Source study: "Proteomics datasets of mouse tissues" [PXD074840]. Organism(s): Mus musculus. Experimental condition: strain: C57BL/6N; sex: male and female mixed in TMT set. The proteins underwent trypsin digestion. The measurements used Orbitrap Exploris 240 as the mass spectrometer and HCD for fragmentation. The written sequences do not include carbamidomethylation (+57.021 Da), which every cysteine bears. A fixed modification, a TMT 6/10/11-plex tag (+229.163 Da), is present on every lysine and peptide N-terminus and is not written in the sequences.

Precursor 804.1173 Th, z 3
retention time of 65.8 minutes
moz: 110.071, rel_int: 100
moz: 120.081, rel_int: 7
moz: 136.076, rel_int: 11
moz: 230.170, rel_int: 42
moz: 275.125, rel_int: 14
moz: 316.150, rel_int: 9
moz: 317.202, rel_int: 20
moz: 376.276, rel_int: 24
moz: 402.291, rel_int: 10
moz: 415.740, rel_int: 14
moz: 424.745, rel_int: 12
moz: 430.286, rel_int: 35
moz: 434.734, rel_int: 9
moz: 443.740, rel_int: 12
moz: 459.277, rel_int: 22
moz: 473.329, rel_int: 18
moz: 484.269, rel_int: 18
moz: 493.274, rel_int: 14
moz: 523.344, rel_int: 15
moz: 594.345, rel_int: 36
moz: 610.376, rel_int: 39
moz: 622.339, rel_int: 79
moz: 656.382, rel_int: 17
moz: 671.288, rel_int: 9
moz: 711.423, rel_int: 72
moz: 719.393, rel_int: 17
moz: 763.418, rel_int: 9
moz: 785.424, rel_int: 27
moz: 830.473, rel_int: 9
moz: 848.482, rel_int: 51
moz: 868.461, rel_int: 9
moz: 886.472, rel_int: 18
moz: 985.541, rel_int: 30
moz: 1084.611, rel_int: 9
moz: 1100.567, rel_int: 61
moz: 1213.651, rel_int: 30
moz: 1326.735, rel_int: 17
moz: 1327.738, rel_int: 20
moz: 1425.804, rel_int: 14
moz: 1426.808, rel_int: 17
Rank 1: SLPEETVDLIVHHTSFK
Conf.: secure, 99%
PTMs: only the fixed ones
Elemental formula: C104[13C]8H178N24[15N]2O32
Intensity explained: 79%
Backbone bonds with an ion: 15 of 16
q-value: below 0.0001
Order not fixed by the main ion series: P3-E4
Ions assigned: {"Imm-H": 110.07, "y4": 711.42, "b8": 1100.57, "y5": 848.48, "intact tag": 230.17, "y3": 610.38, "b2": 430.29, "b7": 985.54, "b9": 1213.65, "b5": 785.42, "y1": 376.28, "b1": 317.20, "b10 13C": 1327.74, "b6": 886.47, "y6-H2O 2+": 484.27, "b4": 656.38, "b10": 1326.74, "b11 13C": 1426.81, "y2": 523.34, "y6 2+": 493.27, "internal-HH": 275.13, "y5-H2O 2+": 415.74, "b11": 1425.80, "y5 2+": 424.75, "a2": 402.29, "y7": 1084.61, "internal-PEETVD": 671.29, "b6-H2O": 868.46, "y5-H2O": 830.47, "internal-TVD": 316.15, "Imm-F": 120.08}